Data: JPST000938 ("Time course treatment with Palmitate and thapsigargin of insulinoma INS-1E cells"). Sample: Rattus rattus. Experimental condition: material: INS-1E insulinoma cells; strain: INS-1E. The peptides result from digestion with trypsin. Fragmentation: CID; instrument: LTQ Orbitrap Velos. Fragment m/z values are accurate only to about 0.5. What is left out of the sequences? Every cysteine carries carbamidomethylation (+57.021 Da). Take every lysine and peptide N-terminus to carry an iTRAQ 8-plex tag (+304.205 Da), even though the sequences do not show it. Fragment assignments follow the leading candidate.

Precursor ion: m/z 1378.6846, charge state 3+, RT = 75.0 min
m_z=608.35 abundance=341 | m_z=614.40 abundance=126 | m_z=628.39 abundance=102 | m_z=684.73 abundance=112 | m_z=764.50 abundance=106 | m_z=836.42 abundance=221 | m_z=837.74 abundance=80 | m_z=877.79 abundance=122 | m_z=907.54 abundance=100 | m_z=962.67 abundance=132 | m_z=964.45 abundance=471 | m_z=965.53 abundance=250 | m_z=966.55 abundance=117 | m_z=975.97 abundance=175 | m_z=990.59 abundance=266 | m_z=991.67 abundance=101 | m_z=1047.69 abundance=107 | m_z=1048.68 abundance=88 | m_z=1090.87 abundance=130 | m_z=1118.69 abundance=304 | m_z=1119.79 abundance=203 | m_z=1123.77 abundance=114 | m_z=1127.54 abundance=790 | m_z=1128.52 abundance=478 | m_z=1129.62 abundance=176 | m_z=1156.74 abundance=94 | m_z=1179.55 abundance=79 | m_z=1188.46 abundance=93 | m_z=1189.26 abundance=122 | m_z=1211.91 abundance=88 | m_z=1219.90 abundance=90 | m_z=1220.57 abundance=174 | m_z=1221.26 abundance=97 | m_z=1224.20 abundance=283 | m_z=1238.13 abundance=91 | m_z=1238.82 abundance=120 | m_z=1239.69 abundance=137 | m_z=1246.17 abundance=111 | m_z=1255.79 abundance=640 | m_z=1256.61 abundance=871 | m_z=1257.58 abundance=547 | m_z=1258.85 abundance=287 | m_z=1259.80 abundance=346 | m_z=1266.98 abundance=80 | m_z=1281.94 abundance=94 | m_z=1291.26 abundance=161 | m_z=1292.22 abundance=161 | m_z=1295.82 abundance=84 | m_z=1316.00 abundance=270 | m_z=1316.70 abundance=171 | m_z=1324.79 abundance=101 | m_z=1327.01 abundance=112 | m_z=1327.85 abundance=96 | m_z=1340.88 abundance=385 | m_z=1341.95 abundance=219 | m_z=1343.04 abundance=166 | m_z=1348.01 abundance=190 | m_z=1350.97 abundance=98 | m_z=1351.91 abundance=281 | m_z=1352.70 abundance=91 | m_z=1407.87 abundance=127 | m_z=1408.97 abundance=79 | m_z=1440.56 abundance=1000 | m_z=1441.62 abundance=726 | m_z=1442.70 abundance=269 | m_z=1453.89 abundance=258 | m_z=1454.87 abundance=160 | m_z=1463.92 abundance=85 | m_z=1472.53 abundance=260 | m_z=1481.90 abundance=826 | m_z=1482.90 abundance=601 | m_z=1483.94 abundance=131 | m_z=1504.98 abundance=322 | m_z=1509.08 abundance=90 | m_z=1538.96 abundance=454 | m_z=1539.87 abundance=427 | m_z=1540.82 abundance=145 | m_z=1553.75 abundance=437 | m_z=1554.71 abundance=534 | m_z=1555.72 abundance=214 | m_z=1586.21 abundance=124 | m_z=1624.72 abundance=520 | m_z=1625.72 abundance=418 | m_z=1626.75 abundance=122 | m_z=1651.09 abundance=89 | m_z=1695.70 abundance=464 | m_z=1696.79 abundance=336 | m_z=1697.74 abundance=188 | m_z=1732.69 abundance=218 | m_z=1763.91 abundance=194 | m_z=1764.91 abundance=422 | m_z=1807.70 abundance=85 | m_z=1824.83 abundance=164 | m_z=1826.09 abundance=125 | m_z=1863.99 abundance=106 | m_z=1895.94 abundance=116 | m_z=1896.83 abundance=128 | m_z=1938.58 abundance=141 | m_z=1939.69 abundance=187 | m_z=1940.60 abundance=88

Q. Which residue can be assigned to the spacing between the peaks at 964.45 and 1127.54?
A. The interval measures 163.09 and matches tyrosine (Y), residue mass 163.06.

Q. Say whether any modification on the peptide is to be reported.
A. Yes, this peptide has oxidation on M18.

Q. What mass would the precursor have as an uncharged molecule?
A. Using (m/z − 1.00728) × 3, the mass is 4133.032 Da.

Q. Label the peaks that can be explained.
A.
y7+	836.42
y8+	907.54
y9+	964.45
y10+	1127.54
y11+	1256.61
y14+	1553.75
y15+	1624.72
y16+	1695.70
y17+	1824.83
y26++	1327.01
y29++	1509.08
b3+	608.35
b4+	764.50
b6+	990.59
b7+	1047.69
b8+	1118.69
b9++	628.39
b11+	1481.90
b12+	1538.96
b22+++	837.74
b23++	1291.26
b24++	1348.01
b11-H2O+	1463.92
a6+	962.67
a11+	1453.89
b22++ or b9+	1255.79
y13+ or y28++	1440.56
y34++ or b15+	1763.91
y9+ isotope	965.53
b6+ isotope	991.67
b7+ isotope	1048.68
b8+ isotope	1119.79
y10+ isotope	1128.52
y11+ isotope	1257.58
b11+ isotope	1482.90
b12+ isotope	1539.87
y15+ isotope	1625.72
y16+ isotope	1696.79

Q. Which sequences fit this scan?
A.
- STDRILGAHILGPGAGEM(ox)VNEAALALEYGASCEDVAR (secure)

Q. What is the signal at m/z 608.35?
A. Peak at m/z 608.35, assigned b3+: the first 3 residues (STD), charge 1+.

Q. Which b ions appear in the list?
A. b3, b4, b6, b7, b8, b9, b11, b12, b22, b23 and b24.

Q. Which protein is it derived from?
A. Dihydrolipoyl dehydrogenase, mitochondrial (Dld, Q6P6R2, Rattus norvegicus), residues 446 to 482.

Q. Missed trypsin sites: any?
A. Number missed: 1, directly after R4.